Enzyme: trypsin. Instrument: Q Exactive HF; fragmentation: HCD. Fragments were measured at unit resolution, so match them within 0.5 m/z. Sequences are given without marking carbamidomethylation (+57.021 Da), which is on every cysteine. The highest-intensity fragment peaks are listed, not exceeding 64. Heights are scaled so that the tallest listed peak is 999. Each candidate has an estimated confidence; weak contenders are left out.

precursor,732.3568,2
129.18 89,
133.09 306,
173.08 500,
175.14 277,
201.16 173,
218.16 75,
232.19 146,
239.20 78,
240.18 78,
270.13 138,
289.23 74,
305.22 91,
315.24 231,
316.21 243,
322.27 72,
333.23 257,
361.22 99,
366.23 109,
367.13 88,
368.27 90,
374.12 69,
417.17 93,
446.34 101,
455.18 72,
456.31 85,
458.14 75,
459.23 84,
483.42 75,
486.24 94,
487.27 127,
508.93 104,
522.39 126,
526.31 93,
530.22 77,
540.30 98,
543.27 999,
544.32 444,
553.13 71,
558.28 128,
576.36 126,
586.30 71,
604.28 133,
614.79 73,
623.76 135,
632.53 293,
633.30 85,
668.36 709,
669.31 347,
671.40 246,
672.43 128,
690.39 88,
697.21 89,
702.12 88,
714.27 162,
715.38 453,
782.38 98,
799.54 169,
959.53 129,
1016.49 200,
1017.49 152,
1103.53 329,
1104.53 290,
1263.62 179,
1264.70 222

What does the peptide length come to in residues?
Peptide length = 13 residues.

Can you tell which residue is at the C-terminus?
Residue: arginine (R).

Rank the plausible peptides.
SLCSGCQKPITGR
Est. probability: 0.99

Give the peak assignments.
y5 = 543.27, a2 = 173.08, y5 13C = 544.32, y10 = 1103.53, y11(2+) = 632.53, y10 13C = 1104.53, y1 = 175.14, y3 or a3 = 333.23, y6 = 671.40, y3-NH3 = 316.21, y3-H2O = 315.24, y9 = 1016.49, y11 = 1263.62, b2 = 201.16, y7 = 799.54, y9 13C = 1017.49, y2 = 232.19, y8 = 959.53, y6 13C = 672.43, b5-H2O = 487.27, y9(2+) = 508.93, y4 = 446.34, b3 = 361.22, y5-NH3 = 526.31

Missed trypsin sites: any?
The peptide contains none.

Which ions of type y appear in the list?
y1, y2, y4, y5, y6, y7, y8, y9, y10 and y11.

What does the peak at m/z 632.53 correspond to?
The ion y11(2+) gives the peak at m/z 632.53; it corresponds to the last 11 residues (CSGCQKPITGR), charge 2+.

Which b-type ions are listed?
b2 and b3.